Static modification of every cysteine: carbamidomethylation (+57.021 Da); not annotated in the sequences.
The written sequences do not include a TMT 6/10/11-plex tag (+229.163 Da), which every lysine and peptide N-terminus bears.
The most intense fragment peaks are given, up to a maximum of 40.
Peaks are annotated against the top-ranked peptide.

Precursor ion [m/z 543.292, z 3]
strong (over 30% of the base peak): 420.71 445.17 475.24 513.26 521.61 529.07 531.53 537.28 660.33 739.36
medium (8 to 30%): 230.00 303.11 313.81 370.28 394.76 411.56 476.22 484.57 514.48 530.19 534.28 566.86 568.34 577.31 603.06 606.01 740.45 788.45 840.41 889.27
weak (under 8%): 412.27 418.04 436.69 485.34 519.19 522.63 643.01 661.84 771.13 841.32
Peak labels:
303.11,y(2)
313.81,b(4)++
370.28,b(5)++
394.76,y(7)++
418.04,y(3)
420.71,b(6)++
445.17,y(8)++
475.24,y(4)
476.22,y(4) 13C
484.57,b(7)++
513.26,b(8)++
529.07,b(3)
530.19,b(3) 13C
537.28,prec-H2O+++
568.34,b(9)-H2O++
603.06,y(5)
606.01,b(10)++
660.33,y(6)
739.36,b(5)
740.45,b(5) 13C
788.45,y(7)
840.41,b(6)
841.32,b(6) 13C
889.27,y(8)
Likeliest peptide: EVAPITQGQGDQR (prob. 99%)
Modifications: only the fixed ones; Calculated monoisotopic mass: 1626.8528 Da; Matched intensity: 75%; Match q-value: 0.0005; Protein match: Plexin-A1 (Plxna1, P70206); Taxon: Mus musculus; Residues the ladder does not order: E1-A3, Q12-R13

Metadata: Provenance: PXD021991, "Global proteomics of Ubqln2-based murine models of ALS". Species in the dataset: Homo sapiens and Mus musculus. Recorded for this sample: material: hippocampus; tmt channels: Ubqln2 knockout and wild type littermates mixed; method: TMT10-plex SPS-MS3, Orbitrap Fusion; fraction: 8. The protease used was trypsin. Fragmentation | CID. Fragment masses are of low resolution, good to about 0.5 m/z.